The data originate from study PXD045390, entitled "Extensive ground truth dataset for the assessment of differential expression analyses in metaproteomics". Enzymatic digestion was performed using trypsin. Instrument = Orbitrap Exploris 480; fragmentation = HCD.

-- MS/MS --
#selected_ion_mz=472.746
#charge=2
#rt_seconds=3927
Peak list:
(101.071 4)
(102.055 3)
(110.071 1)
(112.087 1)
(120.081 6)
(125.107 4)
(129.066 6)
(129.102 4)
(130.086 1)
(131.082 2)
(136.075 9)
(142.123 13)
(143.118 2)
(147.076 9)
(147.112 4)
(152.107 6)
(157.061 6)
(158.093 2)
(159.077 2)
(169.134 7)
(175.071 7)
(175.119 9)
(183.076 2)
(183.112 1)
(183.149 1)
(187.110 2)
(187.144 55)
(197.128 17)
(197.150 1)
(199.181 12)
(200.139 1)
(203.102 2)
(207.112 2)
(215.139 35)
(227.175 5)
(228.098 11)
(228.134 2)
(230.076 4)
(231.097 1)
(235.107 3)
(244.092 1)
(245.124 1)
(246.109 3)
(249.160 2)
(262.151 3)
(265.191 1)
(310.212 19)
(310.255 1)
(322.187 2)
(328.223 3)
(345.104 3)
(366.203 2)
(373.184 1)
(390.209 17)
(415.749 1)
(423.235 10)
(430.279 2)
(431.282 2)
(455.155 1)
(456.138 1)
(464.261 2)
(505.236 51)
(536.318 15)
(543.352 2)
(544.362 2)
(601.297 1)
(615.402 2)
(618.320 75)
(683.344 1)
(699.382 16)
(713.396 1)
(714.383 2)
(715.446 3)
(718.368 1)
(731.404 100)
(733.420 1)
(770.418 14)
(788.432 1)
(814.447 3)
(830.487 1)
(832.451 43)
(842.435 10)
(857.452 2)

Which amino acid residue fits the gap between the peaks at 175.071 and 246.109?
A difference of 71.038 is observed; it matches alanine (A), residue mass 71.037.

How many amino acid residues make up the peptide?
8 amino acid residues.

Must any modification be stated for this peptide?
Nope.

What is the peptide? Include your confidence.
SSAYLTFR
Probability: 99%

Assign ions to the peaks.
y5+ at 699.382, y4+ at 536.318, y6+ at 770.418, b3-H2O+ at 228.098, y3+ at 423.235, y1+ at 175.119, Y immonium at 136.075, a2+ at 147.076, b2+ at 175.071, F immonium at 120.081, b2-H2O+ at 157.061, b3+ at 246.109, y2+ at 322.187, y7+ at 857.452, y1-NH3+ at 158.093, R-NH3 immonium at 112.087

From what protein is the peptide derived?
tRNA (guanine-N(7)-)-methyltransferase (trmB, Q1MMC3, Rhizobium johnstonii), residues 224 to 231; the same sequence is also encoded elsewhere (other genes: 2).